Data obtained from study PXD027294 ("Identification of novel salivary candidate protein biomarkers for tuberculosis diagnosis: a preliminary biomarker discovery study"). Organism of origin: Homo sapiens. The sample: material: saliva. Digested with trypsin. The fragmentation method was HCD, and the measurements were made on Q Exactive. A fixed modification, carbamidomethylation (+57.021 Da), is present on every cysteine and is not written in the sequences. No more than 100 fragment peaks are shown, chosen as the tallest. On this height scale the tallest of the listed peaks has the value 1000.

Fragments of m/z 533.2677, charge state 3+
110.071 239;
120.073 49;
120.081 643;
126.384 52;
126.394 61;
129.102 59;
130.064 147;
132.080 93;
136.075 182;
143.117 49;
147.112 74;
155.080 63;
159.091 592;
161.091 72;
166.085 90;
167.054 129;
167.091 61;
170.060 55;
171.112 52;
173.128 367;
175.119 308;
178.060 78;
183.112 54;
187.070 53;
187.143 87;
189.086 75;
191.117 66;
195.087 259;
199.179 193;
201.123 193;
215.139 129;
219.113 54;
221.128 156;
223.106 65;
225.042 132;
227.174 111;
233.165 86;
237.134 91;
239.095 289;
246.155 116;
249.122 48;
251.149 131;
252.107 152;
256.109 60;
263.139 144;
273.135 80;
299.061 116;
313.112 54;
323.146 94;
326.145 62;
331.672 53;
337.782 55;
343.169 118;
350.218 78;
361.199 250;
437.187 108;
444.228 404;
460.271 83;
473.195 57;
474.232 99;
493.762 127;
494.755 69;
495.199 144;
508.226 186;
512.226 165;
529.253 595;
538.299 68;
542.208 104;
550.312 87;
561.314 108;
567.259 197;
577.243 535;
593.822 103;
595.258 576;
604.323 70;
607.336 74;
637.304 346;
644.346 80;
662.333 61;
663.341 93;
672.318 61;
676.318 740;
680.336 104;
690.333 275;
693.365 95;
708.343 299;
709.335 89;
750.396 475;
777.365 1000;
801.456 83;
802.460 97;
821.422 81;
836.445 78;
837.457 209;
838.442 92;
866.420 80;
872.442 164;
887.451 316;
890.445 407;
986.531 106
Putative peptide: GHGAGGASILTFWD(-h2o)AR
Estimated confidence: 90%
PTMs: dehydration on D14; Molecular formula: C72H104N22O20; Calculated mass: 1596.7797 Da; Intensity explained: 57%; Bonds covered: 13 of 15; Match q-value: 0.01; Residues the ladder does not order: G1-H2
Assigned peaks: 110.071 is Imm-H; 120.081 is Imm-F; 159.091 is Imm-W; 167.091 is a2; 173.128 is SI-CO internal; 175.119 is y1; 183.112 is SI-H2O internal; 187.143 is LT-CO internal; 195.087 is b2; 199.179 is IL-CO internal; 201.123 is SI internal; 215.139 is LT internal; 221.128 is TF-CO internal; 227.174 is IL internal; 246.155 is y2; 249.122 is TF internal; 252.107 is b3; 323.146 is b4; 326.145 is y3-NH3; 343.169 is y3; 437.187 is b6; 493.762 is y8-NH3++; 508.226 is b7; 512.226 is y4-NH3; 529.253 is y4; 567.259 is a8; 577.243 is b8-H2O; 595.258 is b8; 676.318 is y5; 690.333 is b9-H2O; 708.343 is b9; 777.365 is y6; 821.422 is b10; 872.442 is y7-H2O; 890.445 is y7